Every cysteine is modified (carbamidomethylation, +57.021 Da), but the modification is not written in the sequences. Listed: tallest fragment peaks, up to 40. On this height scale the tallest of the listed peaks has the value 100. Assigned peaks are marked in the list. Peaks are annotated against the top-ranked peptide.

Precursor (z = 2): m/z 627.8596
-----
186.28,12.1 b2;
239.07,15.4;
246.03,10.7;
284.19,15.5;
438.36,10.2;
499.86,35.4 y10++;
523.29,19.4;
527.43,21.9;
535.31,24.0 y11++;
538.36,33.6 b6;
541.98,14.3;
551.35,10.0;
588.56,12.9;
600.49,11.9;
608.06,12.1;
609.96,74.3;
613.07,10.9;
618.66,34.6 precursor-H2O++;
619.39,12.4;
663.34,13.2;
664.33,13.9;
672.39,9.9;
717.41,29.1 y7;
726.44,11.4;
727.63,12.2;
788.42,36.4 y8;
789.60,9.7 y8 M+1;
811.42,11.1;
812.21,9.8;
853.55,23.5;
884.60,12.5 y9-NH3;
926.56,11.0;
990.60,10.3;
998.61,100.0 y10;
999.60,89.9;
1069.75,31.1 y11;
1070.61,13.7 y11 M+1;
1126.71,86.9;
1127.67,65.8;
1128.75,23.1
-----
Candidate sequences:
- GKAPIAEASGVVR	0.90
Precursor error: -3.6 ppm; Explained intensity: 37%; Observed mass: 1253.705 Da

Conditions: The analysed material came from Cutibacterium granulosum DSM 20700. Digestion was done with trypsin. MS2 spectra: CID, acquired on Orbitrap Fusion Lumos. The fragment scans are low resolution (about ±0.5 m/z).